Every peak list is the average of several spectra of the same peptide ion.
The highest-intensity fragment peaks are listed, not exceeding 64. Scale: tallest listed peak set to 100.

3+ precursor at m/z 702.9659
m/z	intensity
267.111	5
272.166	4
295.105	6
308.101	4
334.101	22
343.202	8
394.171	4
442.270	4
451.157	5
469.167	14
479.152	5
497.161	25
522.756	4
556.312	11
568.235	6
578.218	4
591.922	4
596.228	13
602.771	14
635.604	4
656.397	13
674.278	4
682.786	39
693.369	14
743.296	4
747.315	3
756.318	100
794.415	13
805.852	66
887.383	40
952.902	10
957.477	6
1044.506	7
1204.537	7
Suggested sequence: SDMYVFC[+57.0215]C[+57.0215]SYTHNVAPR
Match probability: 99%
Mods: carbamidomethylation on C7 and carbamidomethylation on C8
Calculated mass: 2105.8758 Da
Explained intensity: 96%
Bond coverage: 14 of 16
Order taken from the database: S1-D2, P16-R17
Assigned peaks: internal MY-CO = 267.111, y2 = 272.166, internal MY = 295.105, internal FC[+57.0215] = 308.101, b3 = 334.101, y3 = 343.202, internal MYV = 394.171, y4 = 442.270, a4 = 469.167, b4-H2O = 479.152, b4 = 497.161, y9^2+ = 522.756, y5 = 556.312, a5 = 568.235, b5-H2O = 578.218, y14^3+ = 591.922, b5 = 596.228, y10^2+ = 602.771, y15^3+ = 635.604, y11-NH3^2+ = 674.278, y11^2+ = 682.786, y6 = 693.369, b6 = 743.296, y12-H2O^2+ = 747.315, y12^2+ = 756.318, y7 = 794.415, y13^2+ = 805.852, y14^2+ = 887.383, y15^2+ = 952.902, y8 = 957.477, y9 = 1044.506, y10 = 1204.537

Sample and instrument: The sample analysed here came from Zea mays. Fragmentation | CID.